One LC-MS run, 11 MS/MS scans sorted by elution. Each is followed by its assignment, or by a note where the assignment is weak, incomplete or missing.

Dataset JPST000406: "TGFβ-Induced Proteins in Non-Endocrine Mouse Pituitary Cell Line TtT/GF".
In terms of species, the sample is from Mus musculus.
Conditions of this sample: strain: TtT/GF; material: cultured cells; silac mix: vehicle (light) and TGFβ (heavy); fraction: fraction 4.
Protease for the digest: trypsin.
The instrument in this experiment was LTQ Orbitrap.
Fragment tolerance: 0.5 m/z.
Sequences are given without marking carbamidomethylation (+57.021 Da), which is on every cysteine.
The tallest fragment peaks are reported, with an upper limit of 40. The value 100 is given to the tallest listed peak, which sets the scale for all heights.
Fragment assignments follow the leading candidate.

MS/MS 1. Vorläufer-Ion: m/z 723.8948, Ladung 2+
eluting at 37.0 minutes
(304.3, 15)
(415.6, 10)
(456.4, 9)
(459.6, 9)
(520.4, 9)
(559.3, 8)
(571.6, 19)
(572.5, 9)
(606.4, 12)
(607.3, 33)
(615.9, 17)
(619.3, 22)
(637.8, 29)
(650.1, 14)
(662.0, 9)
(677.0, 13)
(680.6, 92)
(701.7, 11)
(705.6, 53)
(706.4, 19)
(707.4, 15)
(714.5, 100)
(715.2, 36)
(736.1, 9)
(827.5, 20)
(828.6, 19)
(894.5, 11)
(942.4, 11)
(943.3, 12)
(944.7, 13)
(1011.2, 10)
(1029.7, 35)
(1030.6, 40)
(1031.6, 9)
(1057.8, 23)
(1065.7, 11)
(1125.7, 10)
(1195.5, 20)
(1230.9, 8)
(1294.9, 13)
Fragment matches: [(607.3, "y5"), (1030.6, "y9"), (304.3, "b3 +FGV"), (619.3, "b6 +LSD"), (1195.5, "b11"), (1294.9, "b12 +V"), (1125.7, "y10-H2O"), (714.5, "precursor-H2O++"), (1031.6, "y9 isotope")]
Sequence: FGVLSDSK[Label:13C(6)]PEEVK[Label:13C(6)], probability 99%
PTMs: a heavy SILAC label on K8 and a heavy SILAC label on K13
Monoisotopic mass: 1445.7805 Da
Matched intensity: 31%

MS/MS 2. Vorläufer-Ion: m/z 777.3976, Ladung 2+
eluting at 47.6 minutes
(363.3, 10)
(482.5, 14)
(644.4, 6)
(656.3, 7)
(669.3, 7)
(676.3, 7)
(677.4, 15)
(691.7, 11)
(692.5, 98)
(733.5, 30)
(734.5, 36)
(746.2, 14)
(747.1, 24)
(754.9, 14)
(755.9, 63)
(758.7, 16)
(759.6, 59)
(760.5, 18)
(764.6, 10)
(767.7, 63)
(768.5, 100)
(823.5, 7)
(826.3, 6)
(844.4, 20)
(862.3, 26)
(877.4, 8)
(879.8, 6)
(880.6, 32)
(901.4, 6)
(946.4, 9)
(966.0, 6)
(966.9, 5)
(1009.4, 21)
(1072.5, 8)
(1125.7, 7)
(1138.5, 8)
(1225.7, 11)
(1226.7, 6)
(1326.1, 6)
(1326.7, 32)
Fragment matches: [(482.5, "y4"), (692.5, "y6 +PL"), (823.5, "y7 +M"), (880.6, "y8 +G"), (1009.4, "y9 +E"), (1138.5, "y10 +E"), (1225.7, "y11 +S"), (1326.7, "y12 +T"), (862.3, "b8"), (1072.5, "b10 +PL"), (656.3, "b6-H2O"), (844.4, "b8-H2O"), (768.5, "precursor-H2O++"), (1226.7, "y11 isotope")]
Sequence: VQTSEEGMPLSTIR[Label:13C(6)], probability 99%
PTMs: a heavy SILAC label on R14
Monoisotopic mass: 1552.7862 Da
Matched intensity: 46%

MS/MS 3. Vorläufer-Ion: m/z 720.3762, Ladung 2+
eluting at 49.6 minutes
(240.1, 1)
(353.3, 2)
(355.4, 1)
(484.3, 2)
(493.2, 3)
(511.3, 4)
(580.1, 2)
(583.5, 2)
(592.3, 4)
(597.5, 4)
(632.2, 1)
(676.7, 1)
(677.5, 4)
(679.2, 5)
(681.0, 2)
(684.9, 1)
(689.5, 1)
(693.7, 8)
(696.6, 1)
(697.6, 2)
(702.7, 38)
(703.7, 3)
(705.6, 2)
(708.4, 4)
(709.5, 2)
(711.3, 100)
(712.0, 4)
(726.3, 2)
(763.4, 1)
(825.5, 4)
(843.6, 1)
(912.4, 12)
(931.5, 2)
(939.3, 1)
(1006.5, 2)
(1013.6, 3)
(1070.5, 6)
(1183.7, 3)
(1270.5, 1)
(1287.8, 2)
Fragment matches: [(484.3, "y4"), (726.3, "y6 +EL"), (912.4, "y8 +SV"), (1013.6, "y9 +T"), (1070.5, "y10 +G"), (1183.7, "y11 +L"), (592.3, "y11++"), (708.4, "y6-H2O"), (511.3, "b5-NH3"), (711.3, "precursor-H2O++"), (709.5, "y6-H2O isotope")]
Sequence: QQLGTSVELEMAK[Label:13C(6)], probability 99%
PTMs: a heavy SILAC label on K13
Monoisotopic mass: 1438.7433 Da
Matched intensity: 58%

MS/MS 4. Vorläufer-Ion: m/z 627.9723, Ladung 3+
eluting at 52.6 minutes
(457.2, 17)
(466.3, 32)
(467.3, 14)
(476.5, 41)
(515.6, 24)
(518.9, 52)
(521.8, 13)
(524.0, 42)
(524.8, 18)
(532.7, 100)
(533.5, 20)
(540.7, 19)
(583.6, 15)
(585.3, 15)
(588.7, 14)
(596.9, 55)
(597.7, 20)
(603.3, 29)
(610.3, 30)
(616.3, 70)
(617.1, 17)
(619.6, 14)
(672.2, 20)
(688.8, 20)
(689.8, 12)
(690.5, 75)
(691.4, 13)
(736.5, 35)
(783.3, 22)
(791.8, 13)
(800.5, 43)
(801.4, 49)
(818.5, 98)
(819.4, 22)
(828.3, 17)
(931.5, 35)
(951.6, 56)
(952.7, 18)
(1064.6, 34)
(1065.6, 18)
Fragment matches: [(603.3, "y5"), (690.5, "y6 +S"), (818.5, "y7 +Q"), (931.5, "y8 +I"), (466.3, "y8++"), (791.8, "y14++"), (736.5, "b6"), (951.6, "b8 +SQ"), (476.5, "b8++"), (1064.6, "b9 +I"), (532.7, "b9++"), (596.9, "b10++ +Q"), (585.3, "y5-H2O"), (524.0, "b9-H2O++"), (691.4, "y6 isotope"), (819.4, "y7 isotope"), (952.7, "b8 isotope"), (1065.6, "b9 isotope")]
Sequence: WLHGLESQIQSDDYGK[Label:13C(6)], probability 90%
PTMs: a heavy SILAC label on K16
Monoisotopic mass: 1880.9000 Da
Matched intensity: 57%

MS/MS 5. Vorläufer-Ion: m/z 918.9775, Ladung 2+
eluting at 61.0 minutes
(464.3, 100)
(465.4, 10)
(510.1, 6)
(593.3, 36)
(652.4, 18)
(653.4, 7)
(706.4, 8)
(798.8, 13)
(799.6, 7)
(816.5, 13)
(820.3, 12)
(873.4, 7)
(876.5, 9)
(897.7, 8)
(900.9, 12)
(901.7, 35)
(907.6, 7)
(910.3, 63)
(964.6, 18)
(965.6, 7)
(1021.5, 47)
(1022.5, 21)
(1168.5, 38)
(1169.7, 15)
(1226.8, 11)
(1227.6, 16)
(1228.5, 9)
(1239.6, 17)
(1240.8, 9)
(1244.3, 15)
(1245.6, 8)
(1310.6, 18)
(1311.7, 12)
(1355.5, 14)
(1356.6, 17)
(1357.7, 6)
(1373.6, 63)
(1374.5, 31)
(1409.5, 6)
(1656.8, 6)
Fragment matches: [(464.3, "y4"), (593.3, "y5 +E"), (706.4, "y6 +I"), (820.3, "y7 +N"), (907.6, "y8 +S"), (964.6, "y9 +G"), (1021.5, "y10 +G"), (1168.5, "y11 +F"), (1239.6, "y12 +A"), (1310.6, "y13 +A"), (1409.5, "y14 +V"), (798.8, "y16++ +GE"), (816.5, "b8"), (873.4, "b9 +G"), (1244.3, "b13"), (1373.6, "b14 +E"), (1656.8, "b17 +PSV"), (510.1, "b5-NH3"), (652.4, "b7-NH3"), (1227.6, "b13-NH3"), (1355.5, "b14-H2O"), (1356.6, "b14-NH3"), (910.3, "precursor-H2O++"), (465.4, "y4 isotope"), (653.4, "b7-NH3 isotope"), (965.6, "y9 isotope"), (1022.5, "y10 isotope"), (1169.7, "y11 isotope"), (1228.5, "b13-NH3 isotope"), (1311.7, "y13 isotope"), (1357.7, "b14-NH3 isotope"), (1374.5, "b14 isotope")]
Sequence: QLGEVAAFGGSNIEPSVR[Label:13C(6)], probability 99%
PTMs: a heavy SILAC label on R18
Monoisotopic mass: 1835.9473 Da
Matched intensity: 87%

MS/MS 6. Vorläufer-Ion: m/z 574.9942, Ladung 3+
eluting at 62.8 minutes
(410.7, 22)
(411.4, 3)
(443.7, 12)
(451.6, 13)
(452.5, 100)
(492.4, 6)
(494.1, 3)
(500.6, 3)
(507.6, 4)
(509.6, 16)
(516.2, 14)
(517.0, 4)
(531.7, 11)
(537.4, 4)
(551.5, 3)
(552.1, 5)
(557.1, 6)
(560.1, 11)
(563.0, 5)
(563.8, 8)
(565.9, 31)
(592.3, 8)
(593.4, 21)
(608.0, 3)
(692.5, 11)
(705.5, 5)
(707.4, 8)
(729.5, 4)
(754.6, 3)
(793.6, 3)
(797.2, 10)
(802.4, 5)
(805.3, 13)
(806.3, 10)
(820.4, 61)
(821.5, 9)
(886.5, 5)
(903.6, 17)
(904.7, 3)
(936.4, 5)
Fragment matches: [(492.4, "y4"), (593.4, "y5 +T"), (692.5, "y6 +V"), (903.6, "y8 +PN"), (452.5, "y8++"), (509.6, "y9++ +D"), (805.3, "y14++"), (592.3, "b5"), (705.5, "b6 +L"), (820.4, "b7 +D"), (410.7, "b7++"), (516.2, "b9++ +PN"), (565.9, "b10++ +V"), (729.5, "b13++ +TII"), (802.4, "b7-H2O"), (821.5, "b7 isotope"), (904.7, "y8 isotope")]
Sequence: IPEHDLDPNVTIILK[Label:13C(6)], probability 99%
PTMs: a heavy SILAC label on K15
Monoisotopic mass: 1721.9659 Da
Matched intensity: 71%

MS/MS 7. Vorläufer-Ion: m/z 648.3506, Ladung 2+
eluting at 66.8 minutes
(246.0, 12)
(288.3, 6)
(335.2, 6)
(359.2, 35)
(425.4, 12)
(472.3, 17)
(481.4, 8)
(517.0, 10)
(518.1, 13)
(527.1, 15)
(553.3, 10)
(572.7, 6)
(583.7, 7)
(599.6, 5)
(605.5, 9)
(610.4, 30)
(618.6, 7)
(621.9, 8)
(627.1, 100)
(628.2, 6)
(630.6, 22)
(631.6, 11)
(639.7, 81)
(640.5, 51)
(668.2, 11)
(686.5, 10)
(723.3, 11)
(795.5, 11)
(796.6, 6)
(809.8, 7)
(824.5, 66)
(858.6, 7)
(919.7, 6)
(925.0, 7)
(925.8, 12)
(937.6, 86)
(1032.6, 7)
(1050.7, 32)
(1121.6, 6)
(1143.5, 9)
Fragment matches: [(481.4, "y4"), (610.4, "y5 +E"), (723.3, "y6 +L"), (824.5, "y7 +T"), (937.6, "y8 +L"), (1050.7, "y9 +L"), (246.0, "b2 +NM"), (359.2, "b3 +L"), (472.3, "b4 +L"), (686.5, "b6 +TL"), (1143.5, "b10"), (335.2, "y3-H2O"), (1032.6, "y9-H2O"), (517.0, "y9-H2O++"), (639.7, "precursor-H2O++")]
Sequence: NMLLTLEQEAK[Label:13C(6)], probability 99%
PTMs: a heavy SILAC label on K11
Monoisotopic mass: 1294.6898 Da
Matched intensity: 54%

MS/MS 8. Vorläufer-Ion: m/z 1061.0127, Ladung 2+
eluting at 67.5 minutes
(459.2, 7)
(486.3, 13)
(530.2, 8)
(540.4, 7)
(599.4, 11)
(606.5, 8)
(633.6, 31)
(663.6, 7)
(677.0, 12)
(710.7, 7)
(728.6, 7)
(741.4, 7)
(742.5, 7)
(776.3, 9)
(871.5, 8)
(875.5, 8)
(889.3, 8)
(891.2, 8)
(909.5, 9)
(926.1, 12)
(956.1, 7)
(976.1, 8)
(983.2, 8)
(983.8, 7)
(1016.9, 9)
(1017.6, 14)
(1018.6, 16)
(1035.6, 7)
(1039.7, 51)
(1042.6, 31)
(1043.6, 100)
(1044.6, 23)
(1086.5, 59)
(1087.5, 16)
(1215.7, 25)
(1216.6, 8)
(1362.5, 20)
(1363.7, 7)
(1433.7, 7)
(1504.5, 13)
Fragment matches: [(1086.5, "y9"), (1215.7, "y10 +E"), (1362.5, "y11 +F"), (1433.7, "y12 +A"), (1504.5, "y13 +A"), (459.2, "b5"), (1035.6, "b11"), (741.4, "b9-H2O"), (889.3, "b10-NH3"), (599.4, "y10-H2O++ or b7-H2O"), (1087.5, "y9 isotope"), (1216.6, "y10 isotope"), (1363.7, "y11 isotope")]
Sequence: NSVTGGTAAFEPSLDYCVVK[Label:13C(6)], probability 90%
PTMs: a heavy SILAC label on K20
Monoisotopic mass: 2120.0191 Da
Matched intensity: 31%

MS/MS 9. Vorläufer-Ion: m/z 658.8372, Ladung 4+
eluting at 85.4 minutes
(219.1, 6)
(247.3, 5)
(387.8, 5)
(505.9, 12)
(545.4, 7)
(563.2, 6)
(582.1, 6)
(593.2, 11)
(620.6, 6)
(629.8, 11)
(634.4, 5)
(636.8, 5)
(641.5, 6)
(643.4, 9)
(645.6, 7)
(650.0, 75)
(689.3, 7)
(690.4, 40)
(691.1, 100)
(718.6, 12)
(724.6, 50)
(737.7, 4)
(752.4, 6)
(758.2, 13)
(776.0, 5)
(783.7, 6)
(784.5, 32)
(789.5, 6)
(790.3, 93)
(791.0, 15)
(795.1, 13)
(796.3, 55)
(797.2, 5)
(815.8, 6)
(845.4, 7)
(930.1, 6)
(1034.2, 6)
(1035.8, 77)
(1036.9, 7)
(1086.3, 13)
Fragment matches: [(387.8, "y7++"), (505.9, "y13+++"), (1035.8, "y18++"), (691.1, "y18+++"), (1086.3, "y19++ +T"), (724.6, "y19+++"), (796.3, "y21+++ +NT"), (845.4, "y22+++ +F"), (247.3, "b2 +VF"), (563.2, "b5 +NTT"), (791.0, "b14++"), (718.6, "y19-H2O+++"), (545.4, "b5-H2O"), (643.4, "b6-NH3"), (219.1, "a2"), (758.2, "y13++ or y20+++")]
Sequence: VFNTTPDDLDLHVIYDVSHNIAK[Label:13C(6)], probability 90%
PTMs: a heavy SILAC label on K23
Monoisotopic mass: 2631.3276 Da
Matched intensity: 51%

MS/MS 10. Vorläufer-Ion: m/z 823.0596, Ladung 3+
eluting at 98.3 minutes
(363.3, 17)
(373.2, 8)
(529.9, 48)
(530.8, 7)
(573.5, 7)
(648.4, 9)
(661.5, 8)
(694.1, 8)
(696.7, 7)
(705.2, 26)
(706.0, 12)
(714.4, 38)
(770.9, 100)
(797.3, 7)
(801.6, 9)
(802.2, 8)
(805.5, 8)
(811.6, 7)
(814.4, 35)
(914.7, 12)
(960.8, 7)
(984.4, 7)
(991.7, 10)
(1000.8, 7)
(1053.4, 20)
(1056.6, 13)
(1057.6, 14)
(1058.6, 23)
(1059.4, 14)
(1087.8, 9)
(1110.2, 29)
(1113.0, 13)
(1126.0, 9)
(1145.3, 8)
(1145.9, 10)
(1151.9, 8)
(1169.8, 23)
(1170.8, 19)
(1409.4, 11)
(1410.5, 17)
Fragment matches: [(363.3, "y3 +LPK[Label:13C(6)]"), (1058.6, "y9"), (529.9, "y9++"), (573.5, "y10++ +S"), (991.7, "y16++"), (661.5, "y16+++"), (1113.0, "y18++ +EL"), (373.2, "b3 +DQE"), (705.2, "b11++"), (1053.4, "b17++")]
Sequence: DQELYFFHELSPGSCFFLPK[Label:13C(6)], probability 80%

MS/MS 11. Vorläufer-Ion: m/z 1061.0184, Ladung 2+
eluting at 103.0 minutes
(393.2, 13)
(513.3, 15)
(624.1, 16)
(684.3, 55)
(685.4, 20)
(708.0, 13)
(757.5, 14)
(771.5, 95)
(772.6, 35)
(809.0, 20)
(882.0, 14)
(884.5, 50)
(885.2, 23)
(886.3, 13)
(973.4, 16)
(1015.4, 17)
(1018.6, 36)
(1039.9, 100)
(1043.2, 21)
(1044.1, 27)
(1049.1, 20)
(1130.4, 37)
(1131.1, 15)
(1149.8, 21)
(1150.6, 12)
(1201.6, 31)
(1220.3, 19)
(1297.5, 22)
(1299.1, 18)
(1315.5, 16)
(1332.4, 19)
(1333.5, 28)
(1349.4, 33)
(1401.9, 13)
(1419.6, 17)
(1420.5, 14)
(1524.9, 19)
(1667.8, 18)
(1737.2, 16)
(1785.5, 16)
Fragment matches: [(513.3, "y5"), (684.3, "y7 +GN"), (771.5, "y8 +S"), (884.5, "y9 +L"), (1015.4, "y10 +M"), (1130.4, "y11 +D"), (1201.6, "y12 +A"), (973.4, "b10-H2O"), (1419.6, "b14-H2O"), (685.4, "y7 isotope"), (772.6, "y8 isotope"), (1420.5, "b14-H2O isotope")]
Sequence: AGTLSITEFADMLSGNAGGFR[Label:13C(6)], probability 90%
PTMs: a heavy SILAC label on R21
Monoisotopic mass: 2120.0304 Da
Matched intensity: 40%